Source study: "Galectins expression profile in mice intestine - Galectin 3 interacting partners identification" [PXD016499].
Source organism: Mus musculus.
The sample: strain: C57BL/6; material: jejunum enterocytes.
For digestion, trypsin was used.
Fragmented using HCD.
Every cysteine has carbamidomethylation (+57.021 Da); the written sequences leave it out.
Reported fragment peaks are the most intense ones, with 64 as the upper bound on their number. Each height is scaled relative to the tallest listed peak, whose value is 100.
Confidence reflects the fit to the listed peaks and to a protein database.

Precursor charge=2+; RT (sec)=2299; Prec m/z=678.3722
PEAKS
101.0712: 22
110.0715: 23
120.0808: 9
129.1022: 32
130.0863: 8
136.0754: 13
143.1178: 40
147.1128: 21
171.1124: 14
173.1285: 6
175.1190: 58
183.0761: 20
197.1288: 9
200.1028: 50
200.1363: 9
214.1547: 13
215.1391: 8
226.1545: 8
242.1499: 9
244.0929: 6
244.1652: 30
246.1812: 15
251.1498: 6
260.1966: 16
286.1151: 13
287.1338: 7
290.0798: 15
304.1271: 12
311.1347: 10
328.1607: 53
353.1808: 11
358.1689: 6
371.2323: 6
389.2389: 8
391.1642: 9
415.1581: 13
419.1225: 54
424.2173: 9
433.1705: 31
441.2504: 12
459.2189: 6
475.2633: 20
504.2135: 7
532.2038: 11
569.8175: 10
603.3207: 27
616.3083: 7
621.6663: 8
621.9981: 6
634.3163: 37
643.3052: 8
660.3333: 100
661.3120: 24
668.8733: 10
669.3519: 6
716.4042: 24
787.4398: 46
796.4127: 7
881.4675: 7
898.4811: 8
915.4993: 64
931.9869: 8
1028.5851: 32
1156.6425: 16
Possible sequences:
1. AQQIQALQSNVR, 99%
Formula: C56H98N20O19 | Matched intensity: 39% | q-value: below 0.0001
Identified fragments:
- 101.0712: Imm-Q
- 175.1190: y1
- 183.0761: b2-NH3
- 200.1028: b2
- 311.1347: b3-NH3
- 328.1607: b3
- 424.2173: b4-NH3
- 475.2633: y4
- 569.8175: y10-H2O^2+
- 603.3207: y5
- 716.4042: y6
- 787.4398: y7
- 898.4811: y8-NH3
- 915.4993: y8
- 1028.5851: y9
- 1156.6425: y10